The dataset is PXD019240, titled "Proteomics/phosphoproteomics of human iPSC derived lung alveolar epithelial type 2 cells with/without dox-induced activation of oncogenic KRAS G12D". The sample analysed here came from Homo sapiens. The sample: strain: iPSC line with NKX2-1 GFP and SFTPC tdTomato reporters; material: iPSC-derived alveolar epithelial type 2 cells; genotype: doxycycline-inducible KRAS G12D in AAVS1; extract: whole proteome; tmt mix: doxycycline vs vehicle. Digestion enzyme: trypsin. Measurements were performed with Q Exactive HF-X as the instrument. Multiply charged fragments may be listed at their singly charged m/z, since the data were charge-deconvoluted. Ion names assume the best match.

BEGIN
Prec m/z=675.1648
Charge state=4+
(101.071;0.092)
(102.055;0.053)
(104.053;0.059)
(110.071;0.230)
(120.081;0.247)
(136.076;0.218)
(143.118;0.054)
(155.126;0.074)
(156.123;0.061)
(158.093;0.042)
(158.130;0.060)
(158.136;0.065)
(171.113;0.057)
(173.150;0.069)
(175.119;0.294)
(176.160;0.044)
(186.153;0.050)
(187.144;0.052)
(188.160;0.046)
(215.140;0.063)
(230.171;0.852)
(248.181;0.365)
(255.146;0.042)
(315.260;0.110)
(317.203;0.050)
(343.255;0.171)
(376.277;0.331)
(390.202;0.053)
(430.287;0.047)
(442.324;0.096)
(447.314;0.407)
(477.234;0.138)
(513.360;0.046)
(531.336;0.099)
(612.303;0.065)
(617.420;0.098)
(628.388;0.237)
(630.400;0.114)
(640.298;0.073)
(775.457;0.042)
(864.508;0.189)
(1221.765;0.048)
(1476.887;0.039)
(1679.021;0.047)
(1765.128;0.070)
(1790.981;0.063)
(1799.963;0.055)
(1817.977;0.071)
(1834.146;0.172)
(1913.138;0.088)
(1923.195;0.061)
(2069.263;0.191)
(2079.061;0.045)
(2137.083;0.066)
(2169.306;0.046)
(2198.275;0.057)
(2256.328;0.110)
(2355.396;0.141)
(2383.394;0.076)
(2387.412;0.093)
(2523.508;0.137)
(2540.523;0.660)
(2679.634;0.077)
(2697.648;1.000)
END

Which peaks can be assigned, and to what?
y1 at 175.119 | y5 at 630.400 | y7 at 864.508 | y8 at 1221.765 | y11 at 1765.128 | y13 at 1923.195 | y16 at 2256.328 | y17 at 2355.396 | b1 at 343.255 | b2 at 442.324 | b3 at 513.360 | b4 at 628.388 | b5 at 775.457 | b10 at 1476.887 | b11 at 1834.146 | b14 at 2169.306 | y1-NH3 at 158.093 | a1 at 315.260 | precursor at 2697.648 | immonium Q at 101.071 | immonium H at 110.071 | immonium F at 120.081 | tag ion at 230.171

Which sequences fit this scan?
* (tmt)-IVADFSASVK(tmt)K(tmt)PHTLLQR [0.99]

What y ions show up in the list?
y1, y5, y7, y8, y11, y13, y16 and y17.